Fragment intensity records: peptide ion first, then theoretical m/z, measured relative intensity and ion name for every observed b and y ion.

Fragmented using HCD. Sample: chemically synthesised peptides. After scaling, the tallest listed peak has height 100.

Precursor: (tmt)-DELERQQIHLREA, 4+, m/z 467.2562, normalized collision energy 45
219.098 ... 3 (y2)
313.174 ... 14 (y5^2)
332.186 ... 2 (y8^3)
345.197 ... 85 (b1)
375.199 ... 29 (y3)
427.234 ... 3 (y10^3)
436.737 ... 68 (b5^2)
474.240 ... 100 (b2)
488.283 ... 90 (y4)
500.767 ... 44 (b6^2)
564.796 ... 63 (b7^2)
575.826 ... 3 (y9^2)
587.324 ... 31 (b3)
621.338 ... 9 (b8^2)
625.342 ... 57 (y5)
640.347 ... 3 (y10^2)
689.867 ... 4 (b9^2)
696.889 ... 3 (y11^2)
716.366 ... 23 (b4)
738.426 ... 7 (y6)
761.410 ... 2 (y12^2)
866.484 ... 2 (y7)
872.468 ... 3 (b5)
994.543 ... 3 (y8)

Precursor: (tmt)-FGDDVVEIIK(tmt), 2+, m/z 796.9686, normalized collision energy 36
376.276 ... 78 (y1)
377.239 ... 20 (b1)
434.260 ... 8 (b2)
489.360 ... 44 (y2)
549.287 ... 58 (b3)
602.444 ... 36 (y3)
664.314 ... 100 (b4)
731.486 ... 34 (y4)
763.382 ... 37 (b5)
830.555 ... 26 (y5)
862.451 ... 36 (b6)
929.623 ... 38 (y6)
991.493 ... 75 (b7)
1044.650 ... 28 (y7)
1104.578 ... 46 (b8)
1159.677 ... 5 (y8)
1216.699 ... 22 (y9)
1217.661 ... 30 (b9)

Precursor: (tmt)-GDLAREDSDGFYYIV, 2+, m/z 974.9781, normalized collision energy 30
231.170 ... 8 (y2)
402.219 ... 13 (b2)
493.759 ... 16 (b7^2)
594.788 ... 49 (b9^2)
623.299 ... 5 (b10^2)
696.833 ... 22 (b11^2)
778.365 ... 62 (b12^2)
859.897 ... 100 (b13^2)
916.439 ... 49 (b14^2)
986.510 ... 6 (b7)
1188.569 ... 5 (b9)
1392.659 ... 3 (b11)
1547.738 ... 2 (y13)
1555.723 ... 3 (b12)
1718.786 ... 2 (b13)

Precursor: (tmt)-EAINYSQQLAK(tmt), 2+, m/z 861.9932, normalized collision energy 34
359.213 ... 74 (b1)
376.276 ... 81 (y1)
430.250 ... 100 (b2)
447.313 ... 66 (y2)
543.334 ... 68 (b3)
560.397 ... 39 (y3)
657.377 ... 63 (b4)
688.456 ... 27 (y4)
816.514 ... 15 (y5)
820.440 ... 37 (b5)
903.546 ... 37 (y6)
907.472 ... 18 (b6)
1035.531 ... 14 (b7)
1066.609 ... 16 (y7)
1163.589 ... 22 (b8)
1180.652 ... 26 (y8)
1276.673 ... 11 (b9)
1293.736 ... 7 (y9)
1347.711 ... 9 (b10)
1364.774 ... 10 (y10)

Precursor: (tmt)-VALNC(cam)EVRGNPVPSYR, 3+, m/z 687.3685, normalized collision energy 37
175.119 ... 88 (y1)
261.637 ... 2 (y4^2)
329.239 ... 41 (b1)
338.182 ... 11 (y2)
359.698 ... 1 (y6^2)
400.276 ... 41 (b2)
425.214 ... 6 (y3)
513.360 ... 37 (b3)
522.267 ... 75 (y4)
523.281 ... 22 (y9^2)
572.815 ... 78 (y10^2)
586.326 ... 13 (b8^2)
614.837 ... 8 (b9^2)
621.336 ... 6 (y5)
627.403 ... 38 (b4)
637.336 ... 5 (y11^2)
671.859 ... 100 (b10^2)
717.351 ... 6 (y12^2)
718.388 ... 57 (y6)
720.385 ... 43 (b11^2)
769.919 ... 46 (b12^2)
774.373 ... 8 (y13^2)
787.433 ... 18 (b5)
818.446 ... 2 (b13^2)
830.915 ... 11 (y14^2)
832.431 ... 12 (y7)
861.962 ... 15 (b14^2)
866.433 ... 45 (y15^2)
889.453 ... 48 (y8)
916.476 ... 53 (b6)
943.493 ... 18 (b15^2)
1015.544 ... 9 (b7)
1144.622 ... 2 (y10)
1228.667 ... 1 (b9)
1342.710 ... 2 (b10)

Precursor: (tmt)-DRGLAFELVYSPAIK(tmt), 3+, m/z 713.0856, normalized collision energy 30
329.228 ... 62 (y4^2)
345.197 ... 3 (b1)
371.724 ... 2 (b5^2)
372.744 ... 14 (y5^2)
376.276 ... 37 (y1)
445.258 ... 5 (b6^2)
454.276 ... 2 (y6^2)
489.360 ... 24 (y2)
509.780 ... 49 (b7^2)
558.320 ... 1 (b3)
560.397 ... 19 (y3)
566.322 ... 88 (b8^2)
615.856 ... 100 (b9^2)
657.450 ... 84 (y4)
697.388 ... 46 (b10^2)
740.904 ... 42 (b11^2)
744.482 ... 32 (y5)
789.430 ... 1 (b12^2)
824.948 ... 3 (b13^2)
881.490 ... 1 (b14^2)
889.509 ... 1 (b6)
907.545 ... 19 (y6)
1006.613 ... 3 (y7)
1018.552 ... 5 (b7)
1119.698 ... 1 (y8)
1131.636 ... 7 (b8)
1230.704 ... 8 (b9)
1393.768 ... 3 (b10)
1480.800 ... 4 (b11)

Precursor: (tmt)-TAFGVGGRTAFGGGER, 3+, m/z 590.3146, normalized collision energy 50
175.119 ... 100 (y1)
181.095 ... 4 (y3^2)
304.162 ... 6 (y2)
331.218 ... 44 (b1)
361.183 ... 5 (y3)
402.255 ... 71 (b2)
418.204 ... 10 (y4)
475.226 ... 35 (y5)
488.282 ... 4 (b8^2)
538.806 ... 2 (b9^2)
549.323 ... 45 (b3)
574.325 ... 4 (b10^2)
582.299 ... 3 (y12^2)
606.345 ... 79 (b4)
610.810 ... 2 (y13^2)
622.294 ... 24 (y6)
684.344 ... 1 (y14^2)
693.331 ... 24 (y7)
705.413 ... 17 (b5)
762.435 ... 9 (b6)
794.379 ... 18 (y8)
819.456 ... 5 (b7)
1064.523 ... 5 (y11)

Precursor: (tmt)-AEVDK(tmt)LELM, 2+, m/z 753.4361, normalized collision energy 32
263.142 ... 1 (y2)
301.207 ... 8 (b1)
430.250 ... 13 (b2)
501.305 ... 12 (b5^2)
529.318 ... 6 (b3)
557.847 ... 19 (b6^2)
622.369 ... 100 (b7^2)
644.345 ... 36 (b4)
678.911 ... 62 (b8^2)
862.527 ... 29 (y5)
977.554 ... 7 (y6)
1001.603 ... 1 (b5)
1076.622 ... 8 (y7)
1114.687 ... 1 (b6)
1205.665 ... 8 (y8)
1243.730 ... 1 (b7)

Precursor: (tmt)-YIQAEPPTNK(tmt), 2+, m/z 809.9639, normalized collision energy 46
376.276 ... 17 (y1)
393.234 ... 100 (b1)
490.319 ... 16 (y2)
506.318 ... 41 (b2)
557.309 ... 1 (y8^2)
591.366 ... 11 (y3)
634.376 ... 56 (b3)
688.419 ... 29 (y4)
705.413 ... 14 (b4)
785.472 ... 26 (y5)
834.456 ... 7 (b5)

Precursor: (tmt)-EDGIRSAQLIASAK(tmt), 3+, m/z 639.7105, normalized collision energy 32
359.213 ... 13 (b1)
359.737 ... 2 (y5^2)
376.276 ... 38 (y1)
400.727 ... 19 (b5^2)
444.243 ... 11 (b6^2)
447.313 ... 26 (y2)
474.240 ... 61 (b2)
479.761 ... 8 (b7^2)
531.261 ... 3 (b3)
534.345 ... 59 (y3)
543.791 ... 35 (b8^2)
600.333 ... 54 (b9^2)
605.382 ... 100 (y4)
637.393 ... 5 (y10^2)
656.875 ... 68 (b10^2)
692.393 ... 37 (b11^2)
718.466 ... 32 (y5)
722.446 ... 81 (y12^2)
735.909 ... 14 (b12^2)
771.428 ... 12 (b13^2)
779.959 ... 16 (y13^2)
831.550 ... 10 (y6)
959.609 ... 2 (y7)
1030.646 ... 2 (y8)
1086.574 ... 2 (b8)
1117.678 ... 3 (y9)
1199.658 ... 2 (b9)

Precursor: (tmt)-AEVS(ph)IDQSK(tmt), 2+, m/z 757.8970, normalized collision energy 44
301.207 ... 61 (b1)
376.276 ... 32 (y1)
430.250 ... 100 (b2)
463.308 ... 22 (y2)
529.318 ... 26 (b3)
591.366 ... 39 (y3)
706.393 ... 18 (y4)
819.477 ... 3 (y5)

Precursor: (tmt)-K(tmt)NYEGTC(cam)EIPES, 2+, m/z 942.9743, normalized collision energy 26
235.092 ... 2 (y2)
332.145 ... 63 (y3)
445.229 ... 4 (y4)
576.327 ... 1 (b6^2)
587.428 ... 2 (b1)
656.342 ... 5 (b7^2)
720.863 ... 88 (b8^2)
777.405 ... 100 (b9^2)
825.932 ... 2 (b10^2)
890.453 ... 8 (b11^2)
993.577 ... 2 (b4)
1440.719 ... 4 (b8)
1553.803 ... 6 (b9)

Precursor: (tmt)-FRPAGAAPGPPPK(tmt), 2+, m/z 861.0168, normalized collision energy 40
376.276 ... 70 (y1)
377.239 ... 16 (b1)
415.248 ... 9 (b6^2)
450.766 ... 32 (b7^2)
473.328 ... 52 (y2)
499.293 ... 18 (b8^2)
527.803 ... 100 (b9^2)
533.340 ... 38 (b2)
570.381 ... 83 (y3)
576.330 ... 29 (b10^2)
667.434 ... 80 (y4)
724.456 ... 19 (y5)
758.451 ... 9 (b5)
821.508 ... 70 (y6)
829.488 ... 33 (b6)
892.545 ... 9 (y7)
900.525 ... 51 (b7)
997.578 ... 10 (b8)
1054.599 ... 95 (b9)
1151.652 ... 8 (b10)
1188.694 ... 10 (y11)

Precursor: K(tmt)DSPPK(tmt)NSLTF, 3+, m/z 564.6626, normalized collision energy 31
166.086 ... 38 (y1)
267.134 ... 50 (y2)
473.292 ... 50 (b2)
556.347 ... 50 (b6^2)
560.324 ... 100 (b3)
566.832 ... 25 (y8^2)
613.369 ... 25 (b7^2)
656.885 ... 62 (b8^2)
657.377 ... 50 (b4)
713.427 ... 62 (b9^2)
763.951 ... 12 (b10^2)
1035.604 ... 25 (y7)